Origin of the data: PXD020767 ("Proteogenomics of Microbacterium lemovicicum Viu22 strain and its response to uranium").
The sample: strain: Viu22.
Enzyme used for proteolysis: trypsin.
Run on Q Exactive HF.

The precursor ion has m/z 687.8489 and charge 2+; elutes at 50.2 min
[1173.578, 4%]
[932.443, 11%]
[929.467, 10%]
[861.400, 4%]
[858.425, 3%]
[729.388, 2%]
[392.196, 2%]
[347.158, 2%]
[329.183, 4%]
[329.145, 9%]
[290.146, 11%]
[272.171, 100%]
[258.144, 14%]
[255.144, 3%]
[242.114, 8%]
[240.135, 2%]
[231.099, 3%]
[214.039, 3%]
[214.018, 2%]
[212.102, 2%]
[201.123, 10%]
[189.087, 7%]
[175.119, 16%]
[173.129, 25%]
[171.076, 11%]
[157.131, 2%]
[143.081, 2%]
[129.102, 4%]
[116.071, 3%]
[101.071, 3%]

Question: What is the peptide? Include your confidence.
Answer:
* STASVAEIAASDPR (firm, 99%)

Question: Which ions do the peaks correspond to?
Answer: internal-AA = 143.081; b2-H2O = 171.076; y1 = 175.119; b2 = 189.087; internal-ASV-H2O = 240.135; b3-H2O = 242.114; y2-NH3 = 255.144; internal-ASV = 258.144; y2 = 272.171; b4-H2O = 329.145; internal-ASVA = 329.183; b4 = 347.158; y7 = 729.388; y8 = 858.425; y9 = 929.467

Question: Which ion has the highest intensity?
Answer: You are looking at y2 at m/z 272.171, which corresponds to the last 2 residues (PR), charge 1+.

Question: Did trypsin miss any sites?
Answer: It has none.

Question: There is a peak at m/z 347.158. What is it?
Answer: m/z 347.158, ion b4, the first 4 residues (STAS), charge 1+.

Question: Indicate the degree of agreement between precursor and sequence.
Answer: Compared with the calculated m/z (687.8466), the error amounts to +3.3 ppm.